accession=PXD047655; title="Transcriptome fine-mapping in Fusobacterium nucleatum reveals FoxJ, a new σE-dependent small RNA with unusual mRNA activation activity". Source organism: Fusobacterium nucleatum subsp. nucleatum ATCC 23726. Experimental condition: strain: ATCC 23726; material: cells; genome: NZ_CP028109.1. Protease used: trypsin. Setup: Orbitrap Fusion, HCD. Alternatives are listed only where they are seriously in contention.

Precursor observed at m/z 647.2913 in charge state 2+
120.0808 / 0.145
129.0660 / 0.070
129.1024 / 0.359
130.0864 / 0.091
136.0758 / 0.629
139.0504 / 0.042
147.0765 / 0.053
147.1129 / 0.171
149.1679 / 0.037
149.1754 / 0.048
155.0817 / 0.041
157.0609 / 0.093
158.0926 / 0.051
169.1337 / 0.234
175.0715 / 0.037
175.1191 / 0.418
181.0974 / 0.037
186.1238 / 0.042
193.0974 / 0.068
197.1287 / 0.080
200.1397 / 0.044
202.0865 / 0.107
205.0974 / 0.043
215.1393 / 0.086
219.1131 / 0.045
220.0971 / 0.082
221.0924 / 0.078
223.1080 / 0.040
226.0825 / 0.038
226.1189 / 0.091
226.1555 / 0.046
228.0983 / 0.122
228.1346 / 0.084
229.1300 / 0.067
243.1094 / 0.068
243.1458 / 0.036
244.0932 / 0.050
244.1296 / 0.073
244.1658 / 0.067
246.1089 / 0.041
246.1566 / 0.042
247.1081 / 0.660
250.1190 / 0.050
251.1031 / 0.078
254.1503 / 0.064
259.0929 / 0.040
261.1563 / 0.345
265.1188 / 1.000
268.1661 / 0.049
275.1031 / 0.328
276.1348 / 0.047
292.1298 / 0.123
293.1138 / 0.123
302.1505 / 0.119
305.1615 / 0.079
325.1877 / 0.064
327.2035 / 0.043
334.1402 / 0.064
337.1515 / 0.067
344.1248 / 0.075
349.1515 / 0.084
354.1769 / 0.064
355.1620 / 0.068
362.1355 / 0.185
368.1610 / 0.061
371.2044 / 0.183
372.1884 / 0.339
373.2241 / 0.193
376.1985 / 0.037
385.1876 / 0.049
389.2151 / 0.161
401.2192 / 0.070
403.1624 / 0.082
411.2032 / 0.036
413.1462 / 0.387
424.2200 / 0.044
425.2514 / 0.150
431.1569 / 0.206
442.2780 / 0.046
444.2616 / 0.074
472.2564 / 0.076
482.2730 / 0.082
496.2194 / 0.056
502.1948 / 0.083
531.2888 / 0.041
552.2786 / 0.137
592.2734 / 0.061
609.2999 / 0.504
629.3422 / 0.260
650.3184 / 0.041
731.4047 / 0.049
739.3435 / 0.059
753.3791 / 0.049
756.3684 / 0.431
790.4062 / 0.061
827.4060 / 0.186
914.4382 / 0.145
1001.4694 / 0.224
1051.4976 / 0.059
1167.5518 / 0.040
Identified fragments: 265.12 = a2, 136.08 = Imm-Y, 609.30 = y5, 756.37 = y6, 129.10 = y1-18, 261.16 = y2, 372.19 = y3-17, 275.10 = b2-18, 1001.47 = y9, 827.41 = y7, 362.14 = b3-18, 371.20 = y3-18, 147.11 = y1, 389.22 = y3, 914.44 = y8, 120.08 = Imm-F, 552.28 = y4, 293.11 = b2, 292.13 = int YQ, 228.10 = int SSA-18, 157.06 = int SS-18, 130.09 = y1-17, 349.15 = int GYQ, 251.10 = int YS, 221.09 = int GY, 244.13 = y2-17, 193.10 = int GY-28, 243.11 = int QN, 368.16 = int FGY, 592.27 = y5-17, 739.34 = y6-17, 496.22 = int FGYQ, 147.08 = int SS-28, 276.13 = int AFG, 219.11 = int AF, 205.10 = int FG, 246.11 = int SSA, 223.11 = int YS-28, 175.07 = int SS, 243.15 = y2-18
Possible peptides:
* EYSSAFGYQNK 99%
PTMs: none; Chemical formula: C58H80N14O20; Precursor error: +0.6 ppm; Intensity explained: 56%; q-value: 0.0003; Protein: Hep/Hag repeat protein (HMPREF0397_2100, D5RFW5); Location: 245-255; Species: Fusobacterium nucleatum; Observed mass: 1292.568 Da